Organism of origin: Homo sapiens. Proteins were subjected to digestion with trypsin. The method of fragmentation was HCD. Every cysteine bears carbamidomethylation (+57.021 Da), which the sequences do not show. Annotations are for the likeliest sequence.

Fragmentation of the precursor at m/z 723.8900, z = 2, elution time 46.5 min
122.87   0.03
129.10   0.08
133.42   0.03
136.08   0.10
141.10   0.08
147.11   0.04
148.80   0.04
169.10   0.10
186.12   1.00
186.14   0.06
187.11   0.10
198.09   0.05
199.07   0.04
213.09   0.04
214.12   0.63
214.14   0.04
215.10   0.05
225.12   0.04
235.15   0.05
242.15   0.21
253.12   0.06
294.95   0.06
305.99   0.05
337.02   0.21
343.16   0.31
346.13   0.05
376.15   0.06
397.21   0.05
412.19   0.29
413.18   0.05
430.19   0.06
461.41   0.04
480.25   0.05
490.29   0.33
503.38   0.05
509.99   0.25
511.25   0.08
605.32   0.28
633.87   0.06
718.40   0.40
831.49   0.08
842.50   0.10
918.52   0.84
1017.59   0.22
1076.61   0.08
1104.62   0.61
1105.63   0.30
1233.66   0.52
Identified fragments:
y1 +K: 147.11
y4 +TEL: 490.29
y5 +D: 605.32
y6 +I: 718.40
y7 +I: 831.49
y8 +S: 918.52
y9 +V: 1017.59
y10 +S: 1104.62
y11 +Q(+0.98): 1233.66
b2 +NV: 214.12
b3 +Q(+0.98): 343.16
b4 +S: 430.19
y1-H2O: 129.10
b4-H2O: 412.19
b5-H2O: 511.25
a2: 186.12
SV-H2O internal: 169.10
SV internal: 187.11
DTE internal: 346.13
Assignment: NVQ(+0.98)SVSIIDTELK 98%
Formula: C62H107N15O24 | Calculated mass: 1445.7613 Da | Mass error: +2.8 ppm | Source protein: Pachytene checkpoint protein 2 homolog (TRIP13, Q15645) | Protein positions: 69-81 | Residues whose order the peaks leave open: N1-V2, T10-L12